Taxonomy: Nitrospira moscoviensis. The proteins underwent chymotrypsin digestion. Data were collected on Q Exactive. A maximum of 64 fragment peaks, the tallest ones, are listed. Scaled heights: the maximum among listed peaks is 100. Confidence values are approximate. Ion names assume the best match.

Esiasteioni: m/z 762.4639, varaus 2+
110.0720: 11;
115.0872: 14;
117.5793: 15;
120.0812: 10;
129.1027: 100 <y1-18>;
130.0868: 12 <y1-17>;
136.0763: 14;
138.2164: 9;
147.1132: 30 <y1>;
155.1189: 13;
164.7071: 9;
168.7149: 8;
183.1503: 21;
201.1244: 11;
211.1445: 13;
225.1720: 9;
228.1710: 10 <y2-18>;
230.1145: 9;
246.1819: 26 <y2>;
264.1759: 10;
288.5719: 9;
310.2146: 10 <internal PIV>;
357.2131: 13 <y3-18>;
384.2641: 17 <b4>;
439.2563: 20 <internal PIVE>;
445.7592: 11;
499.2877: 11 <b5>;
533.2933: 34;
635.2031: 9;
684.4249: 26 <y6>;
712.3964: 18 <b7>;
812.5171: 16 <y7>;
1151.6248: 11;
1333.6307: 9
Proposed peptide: KAAIDNVKPIVEVK
Estimated probability: 90%
Mods: none
Molecular formula: C69H122N18O20
Matched intensity: 54%
Bond coverage: 6 of 13
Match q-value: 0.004
From protein: Small ribosomal subunit protein uS7 (rpsG, A0A0K2G9L3)
Residues: 63-76
Taxon: Nitrospira moscoviensis
Termini: one end was not made by the enzyme
Order taken from the database: K1-I4, N6-V7, P9-E12